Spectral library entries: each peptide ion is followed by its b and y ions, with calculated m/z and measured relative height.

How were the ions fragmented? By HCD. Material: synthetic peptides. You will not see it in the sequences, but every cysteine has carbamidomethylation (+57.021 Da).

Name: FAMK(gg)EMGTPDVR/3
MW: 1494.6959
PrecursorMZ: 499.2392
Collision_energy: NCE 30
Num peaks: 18
175.119 140 y1
219.113 300 b2
243.637 430 y4++
274.187 999 y2
294.161 20 y5++
389.214 110 y3
486.267 799 y4
573.782 40 y9++
587.315 90 y5
592.291 40 b4
639.302 60 y10++
644.336 410 y6
661.299 40 b11++
721.334 120 b5
775.377 140 y7
852.374 20 b6
904.419 130 y8
909.396 60 b7

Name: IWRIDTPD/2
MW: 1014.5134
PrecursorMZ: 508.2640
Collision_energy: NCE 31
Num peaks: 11
231.098 999 y2
300.171 40 b2
332.145 60 y3
342.695 20 b5++
393.219 20 b6++
456.272 80 b3
569.356 30 b4
684.383 619 b5
716.357 180 y6
785.430 639 b6
902.437 300 y7

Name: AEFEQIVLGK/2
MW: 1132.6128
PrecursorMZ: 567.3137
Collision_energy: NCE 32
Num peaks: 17
147.113 130 y1
201.087 999 b2
204.134 609 y2
317.218 609 y3
329.218 10 y6++
348.155 120 b3
416.287 440 y4
467.274 140 y8++
477.198 50 b4
529.371 240 y5
605.257 40 b5
657.429 420 y6
718.341 40 b6
786.472 380 y7
817.409 20 b7
933.540 569 y8
1062.583 20 y9

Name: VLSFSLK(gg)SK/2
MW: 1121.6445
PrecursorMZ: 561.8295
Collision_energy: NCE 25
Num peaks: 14
147.113 60 y1
213.160 340 b2
234.145 40 y2
300.192 80 b3
412.237 20 y6++
447.260 50 b4
455.753 80 y7++
476.283 60 y3
512.295 90 y8++
589.367 60 y4
676.399 210 y5
823.467 160 y6
910.499 999 y7
1023.583 80 y8

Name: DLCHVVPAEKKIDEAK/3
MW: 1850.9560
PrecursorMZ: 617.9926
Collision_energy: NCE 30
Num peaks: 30
147.113 529 y1
218.150 823 y2
229.118 176 b2
347.193 294 y3
352.203 59 y6++
389.149 176 b3
416.250 353 y7++
462.219 118 y4
526.208 470 b4
564.817 999 y10++
575.304 529 y5
614.351 470 y11++
625.276 823 b5
639.337 176 b11++
663.885 294 y12++
695.879 118 b12++
703.398 529 y6
724.345 940 b6
732.414 529 y13++
753.393 235 b13++
812.430 353 y14++
817.914 411 b14++
831.493 235 y7
853.433 176 b15++
892.435 118 b8
960.536 59 y8
1021.477 176 b9
1031.573 59 y9
1128.626 353 y10
1227.694 118 y11

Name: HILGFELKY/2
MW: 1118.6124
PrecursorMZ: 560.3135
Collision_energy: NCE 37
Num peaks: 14
182.081 110 y1
251.150 999 b2
310.176 490 y2
364.234 170 b3
421.256 150 b4
423.260 100 y3
552.303 30 y4
568.324 340 b5
697.367 709 b6
699.371 20 y5
756.393 40 y6
810.451 140 b7
869.477 120 y7
982.561 30 y8

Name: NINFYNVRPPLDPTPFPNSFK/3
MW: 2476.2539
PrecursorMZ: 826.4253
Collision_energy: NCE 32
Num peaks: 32
147.113 150 y1
228.134 709 b2
294.181 120 y2
342.177 320 b3
381.213 140 y3
418.719 50 y7++
489.246 100 b4
495.256 30 y4
575.282 110 y10++
592.309 999 y5
652.309 20 b5
680.351 80 y12++
728.877 100 y13++
739.377 70 y6
806.928 140 y14++
836.430 679 y7
856.462 110 y15++
865.420 40 b7
913.483 250 y16++
937.478 60 y8
995.015 370 y17++
1021.521 80 b8
1034.531 879 y9
1068.549 190 y18++
1125.571 330 y19++
1149.557 50 y10
1359.694 20 y12
1443.738 60 b12
1456.747 160 y13
1612.848 30 y14
1641.838 20 b14
1825.960 20 y16

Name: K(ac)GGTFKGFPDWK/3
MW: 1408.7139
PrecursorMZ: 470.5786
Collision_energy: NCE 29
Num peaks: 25
147.113 190 y1
228.134 110 b2
273.140 90 y4++
285.156 90 b3
331.187 20 b6++
333.192 999 y2
359.698 60 b7++
386.203 100 b4
433.232 60 b8++
439.232 50 y7++
448.219 50 y3
512.766 20 y8++
533.272 60 b5
539.272 110 b10++
545.272 619 y4
563.290 20 y9++
591.801 100 y10++
620.311 350 y11++
661.367 40 b6
692.340 120 y5
718.388 130 b7
749.362 400 y6
865.457 190 b8
877.457 60 y7
1077.536 40 b10